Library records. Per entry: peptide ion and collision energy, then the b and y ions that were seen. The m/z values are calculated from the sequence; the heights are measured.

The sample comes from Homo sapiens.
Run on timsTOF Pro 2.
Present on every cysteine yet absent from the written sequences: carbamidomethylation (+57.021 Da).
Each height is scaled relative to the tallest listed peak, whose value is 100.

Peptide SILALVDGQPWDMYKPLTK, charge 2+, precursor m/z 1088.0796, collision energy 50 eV
314.207   40 b3
385.245   76 b4
458.297   77 y4
498.329   39 b5
586.392   32 y5
597.397   33 b6
712.424   100 b7
749.456   35 y6
769.445   34 b8
880.496   58 y7
897.504   57 b9
995.523   23 y8
1180.636   6 b11
1278.655   24 y10
1463.735   51 y12
1589.767   7 b14

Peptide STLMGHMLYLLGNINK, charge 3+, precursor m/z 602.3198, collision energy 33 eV
261.156   18 y2
329.698   62 y6++
374.240   28 y3
379.670   4 b7++
436.212   20 b8++
488.283   22 y4
490.233   14 b5
517.744   22 b9++
545.304   77 y5
574.286   25 b10++
627.292   10 b6
658.363   24 y11++
658.388   100 y6
659.338   12 b12++
686.874   18 y12++
716.360   23 b13++
752.394   24 y13++
758.332   11 b7
771.472   30 y7
808.936   26 y14++
859.460   15 y15++
871.416   38 b8
934.536   10 y8
1034.480   13 b9
1047.620   7 y9
1147.564   23 b10
1178.660   5 y10
1431.712   10 b13

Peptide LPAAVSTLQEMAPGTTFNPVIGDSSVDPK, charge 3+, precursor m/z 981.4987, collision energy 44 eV
353.218   53 b4
359.193   63 y3
452.287   54 b5
459.232   56 y9++
539.319   93 b6
557.293   95 y11++
614.314   64 y12++
632.325   76 y6
640.366   72 b7
747.352   100 y7
753.451   51 b8
804.373   96 y8
865.933   94 y17++
881.509   42 b9
901.452   68 y18++
917.457   52 y9
1010.552   64 b10
1016.526   54 y10
1031.494   54 y20++
1095.523   57 y21++
1113.579   53 y11
1141.592   57 b11
1212.629   50 b12
1227.622   42 y12
1374.690   42 y13
1475.738   42 y14

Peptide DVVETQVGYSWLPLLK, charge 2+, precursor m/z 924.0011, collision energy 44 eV
314.171   100 b3
443.214   90 b4
544.261   68 b5
583.418   57 y5
771.388   53 b7
856.529   90 y7
1019.592   55 y8
1076.614   28 y9
1175.682   78 y10

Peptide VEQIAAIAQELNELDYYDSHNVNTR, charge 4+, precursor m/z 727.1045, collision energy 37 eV
229.118   26 b2
357.177   71 b3
370.694   39 y6++
390.210   22 y3
414.210   39 y7++
470.261   28 b4
489.278   20 y4
541.298   29 b5
553.255   31 y9++
603.321   19 y5
612.335   28 b6
634.786   34 y10++
692.300   29 y11++
725.419   46 b7
740.380   20 y6
748.842   100 y12++
796.456   27 b8
813.363   24 y13++
827.412   37 y7
870.385   51 y14++
924.515   14 b9
926.927   43 y15++
942.439   13 y8
991.448   26 y16++
1053.557   13 b10
1055.477   20 y17++
1090.996   50 y18++
1105.502   37 y9
1183.056   22 y20++
1268.565   18 y10
1383.592   10 y11
1496.676   17 y12
1637.838   2 b15

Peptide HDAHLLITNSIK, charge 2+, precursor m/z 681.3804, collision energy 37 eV
461.189   65 b4
562.320   100 y5
687.357   50 b6
788.488   63 y7
800.441   55 b7
901.572   59 y8
1038.631   45 y9
1102.564   50 b10
1109.668   29 y10

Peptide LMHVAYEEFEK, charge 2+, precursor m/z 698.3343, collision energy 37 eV
245.132   37 b2
276.155   24 y2
382.191   16 b3
423.224   28 y3
481.259   19 b4
552.266   59 y4
552.296   24 b5
681.309   26 y5
715.360   21 b6
844.372   39 y6
844.402   28 b7
915.409   100 y7
973.445   15 b8
1014.478   38 y8
1120.513   14 b9
1151.537   7 y9
1249.556   12 b10

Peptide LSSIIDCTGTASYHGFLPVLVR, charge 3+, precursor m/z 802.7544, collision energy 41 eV
201.123   52 b2
288.155   51 b3
401.239   41 b4
514.324   25 b5
519.316   100 y9++
583.393   23 y5
629.350   36 b6
679.883   18 y12++
696.477   38 y6
730.406   39 y13++
758.917   34 y14++
789.381   42 b7
809.441   53 y15++
843.545   17 y7
889.456   46 y16++
890.429   23 b8
900.567   29 y8
946.970   39 y17++
947.450   72 b9
960.962   60 b18++
1003.512   93 y18++
1037.625   19 y9
1048.498   20 b10
1060.054   45 y19++
1103.570   34 y20++
1119.535   32 b11
1147.086   38 y21++
1200.689   24 y10
1287.721   11 y11
1358.758   29 y12

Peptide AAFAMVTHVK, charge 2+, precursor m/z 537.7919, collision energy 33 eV
246.181   43 y2
383.240   100 y3
484.288   36 y4
583.356   66 y5
591.296   54 b6
714.397   12 y6
785.434   39 y7
932.502   79 y8

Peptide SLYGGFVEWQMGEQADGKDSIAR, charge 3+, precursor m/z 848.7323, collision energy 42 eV
359.240   41 y3
364.187   84 b3
446.272   48 y4
466.743   29 y9++
478.230   62 b5
561.299   42 y5
595.294   45 y11++
623.805   75 y12++
625.298   34 b6
689.325   49 y13++
689.394   68 y6
724.366   31 b7
746.416   46 y7
753.354   100 y14++
846.394   88 y15++
853.409   60 b8
861.442   79 y8
910.915   57 y16++
932.480   36 y9
960.449   44 y17++
1033.984   68 y18++
1060.538   30 y10
1062.494   80 y19++
1091.005   42 y20++
1093.478   23 b20++
1167.547   42 b10
1172.537   79 y21++
1229.079   46 y22++
1246.602   27 y12
1377.643   45 y13

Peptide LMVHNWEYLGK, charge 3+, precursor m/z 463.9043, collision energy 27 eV
204.134   68 y2
305.166   68 y5++
317.218   52 y3
480.282   8 y4
481.259   27 b4
523.756   98 y8++
537.247   38 b8++
573.291   100 y9++
595.302   78 b5
609.324   84 y5
638.811   69 y10++
781.381   48 b6
795.404   53 y6
909.446   79 y7
1046.505   65 y8
1073.487   53 b8
1145.574   35 y9